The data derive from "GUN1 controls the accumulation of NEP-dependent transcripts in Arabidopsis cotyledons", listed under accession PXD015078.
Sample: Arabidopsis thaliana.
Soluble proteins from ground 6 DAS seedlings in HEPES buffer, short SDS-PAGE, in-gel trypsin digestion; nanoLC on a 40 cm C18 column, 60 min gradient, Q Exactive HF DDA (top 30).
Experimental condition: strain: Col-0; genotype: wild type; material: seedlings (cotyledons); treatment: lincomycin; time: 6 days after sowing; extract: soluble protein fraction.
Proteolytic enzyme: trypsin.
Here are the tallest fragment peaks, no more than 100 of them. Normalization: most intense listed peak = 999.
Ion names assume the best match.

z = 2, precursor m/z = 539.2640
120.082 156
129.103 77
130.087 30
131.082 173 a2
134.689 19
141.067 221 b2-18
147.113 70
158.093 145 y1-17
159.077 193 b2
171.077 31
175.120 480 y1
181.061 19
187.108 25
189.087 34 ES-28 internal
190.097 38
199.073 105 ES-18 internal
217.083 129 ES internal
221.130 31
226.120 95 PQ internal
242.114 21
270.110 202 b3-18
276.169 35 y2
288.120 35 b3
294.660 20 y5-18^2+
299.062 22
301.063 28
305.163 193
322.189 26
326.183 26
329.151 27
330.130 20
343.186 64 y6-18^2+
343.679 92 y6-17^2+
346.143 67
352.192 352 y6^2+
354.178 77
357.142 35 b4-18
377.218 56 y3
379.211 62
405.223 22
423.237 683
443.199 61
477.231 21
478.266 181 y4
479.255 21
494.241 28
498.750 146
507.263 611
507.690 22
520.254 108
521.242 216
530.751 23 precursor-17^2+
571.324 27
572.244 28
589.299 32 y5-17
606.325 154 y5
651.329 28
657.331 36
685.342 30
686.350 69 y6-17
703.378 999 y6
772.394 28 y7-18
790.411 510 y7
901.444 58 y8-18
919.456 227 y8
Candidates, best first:
1) GTESPQTTTR (firm, 99%)
Modified residues: none | Molecular formula: C42H72N14O19 | Calculated monoisotopic mass: 1076.5098 Da | Precursor mass error: +3.4 ppm | Share of listed intensity explained: 60% | Bonds covered: 8 of 9 | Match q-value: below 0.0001 | Observed mass: 1076.513 Da